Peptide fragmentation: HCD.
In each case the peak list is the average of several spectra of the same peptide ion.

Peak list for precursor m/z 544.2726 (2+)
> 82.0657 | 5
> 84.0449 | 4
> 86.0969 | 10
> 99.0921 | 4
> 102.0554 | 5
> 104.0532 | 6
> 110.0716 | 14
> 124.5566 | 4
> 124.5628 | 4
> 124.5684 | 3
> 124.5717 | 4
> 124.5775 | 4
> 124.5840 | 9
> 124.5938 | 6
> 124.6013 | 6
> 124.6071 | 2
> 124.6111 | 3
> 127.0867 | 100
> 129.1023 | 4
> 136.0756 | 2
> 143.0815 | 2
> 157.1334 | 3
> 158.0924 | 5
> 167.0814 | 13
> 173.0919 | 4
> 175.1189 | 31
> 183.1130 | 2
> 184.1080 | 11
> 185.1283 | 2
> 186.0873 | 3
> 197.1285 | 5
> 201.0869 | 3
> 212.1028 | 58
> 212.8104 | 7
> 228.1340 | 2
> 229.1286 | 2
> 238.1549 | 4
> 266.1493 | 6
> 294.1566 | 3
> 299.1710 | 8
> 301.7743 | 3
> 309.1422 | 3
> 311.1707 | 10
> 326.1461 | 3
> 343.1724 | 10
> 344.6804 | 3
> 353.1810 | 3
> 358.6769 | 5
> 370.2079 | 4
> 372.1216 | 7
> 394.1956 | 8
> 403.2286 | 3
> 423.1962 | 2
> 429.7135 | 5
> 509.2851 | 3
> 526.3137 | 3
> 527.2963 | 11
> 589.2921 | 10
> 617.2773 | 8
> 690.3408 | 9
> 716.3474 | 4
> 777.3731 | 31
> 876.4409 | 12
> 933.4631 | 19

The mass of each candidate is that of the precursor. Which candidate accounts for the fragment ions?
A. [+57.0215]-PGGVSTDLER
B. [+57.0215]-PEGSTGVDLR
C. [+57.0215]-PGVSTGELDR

The peptide is [+57.0215]-PGVSTGELDR (C). Matches among the b and y ions: 4 for A, 3 for B and 9 for C.

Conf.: secure, 99%
Identified fragments:
| m/z | ion |
|---|---|
| 84.0449 | Imm-E-H2O |
| 86.0969 | Imm-L/I |
| 102.0554 | Imm-E |
| 127.0867 | a1+ |
| 158.0924 | y1-NH3+ |
| 175.1189 | y1+ |
| 184.1080 | a2+ |
| 212.1028 | b2+ |
| 311.1707 | b3+ |
| 403.2286 | y3+ |
| 589.2921 | y5+ |
| 690.3408 | y6+ |
| 777.3731 | y7+ |
| 876.4409 | y8+ |
| 933.4631 | y9+ |